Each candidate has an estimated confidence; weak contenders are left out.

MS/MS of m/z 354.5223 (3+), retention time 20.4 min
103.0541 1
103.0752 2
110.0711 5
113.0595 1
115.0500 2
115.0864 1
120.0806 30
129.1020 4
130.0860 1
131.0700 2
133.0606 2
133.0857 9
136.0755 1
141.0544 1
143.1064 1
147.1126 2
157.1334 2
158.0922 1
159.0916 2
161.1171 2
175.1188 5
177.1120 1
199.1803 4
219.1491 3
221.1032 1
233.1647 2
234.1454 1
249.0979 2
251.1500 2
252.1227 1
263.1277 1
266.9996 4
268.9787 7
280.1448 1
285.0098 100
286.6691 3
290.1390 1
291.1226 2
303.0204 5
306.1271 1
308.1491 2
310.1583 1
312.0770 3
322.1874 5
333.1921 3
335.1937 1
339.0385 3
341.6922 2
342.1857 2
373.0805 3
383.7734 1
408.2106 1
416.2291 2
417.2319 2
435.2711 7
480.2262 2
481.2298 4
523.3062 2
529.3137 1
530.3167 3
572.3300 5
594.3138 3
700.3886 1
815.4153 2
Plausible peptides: {"FVDQHLFR": "95%"}
PTMs: none
Molecular formula: C50H72N14O12
Monoisotopic mass: 1060.5454 Da
Error: -0.3 ppm
Share of listed intensity explained: 26%
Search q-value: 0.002
Source protein: Chorion protein S36 (Cp36, P07182)
What each peak is: imm F at 120.0806; y3 at 435.2711; y1 at 175.1188; imm H at 110.0711; y2 at 322.1874; y4 at 572.3300; y4++ at 286.6691; a2 at 219.1491; y5-NH3++ at 342.1857; y6 at 815.4153; y5 at 700.3886; y1-NH3 at 158.0922; y6++ at 408.2106

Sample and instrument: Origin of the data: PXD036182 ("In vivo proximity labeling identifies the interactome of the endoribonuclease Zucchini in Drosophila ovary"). Sample species: Drosophila melanogaster. Conditions of this sample: material: ovary; genotype: transgenic Zucchini-TurboID; treatment: bait: Zucchini-TurboID; extract: streptavidin-enriched biotinylated peptides. Peptides were generated by digestion with trypsin. Mass spectrometer Orbitrap Eclipse, fragmentation HCD.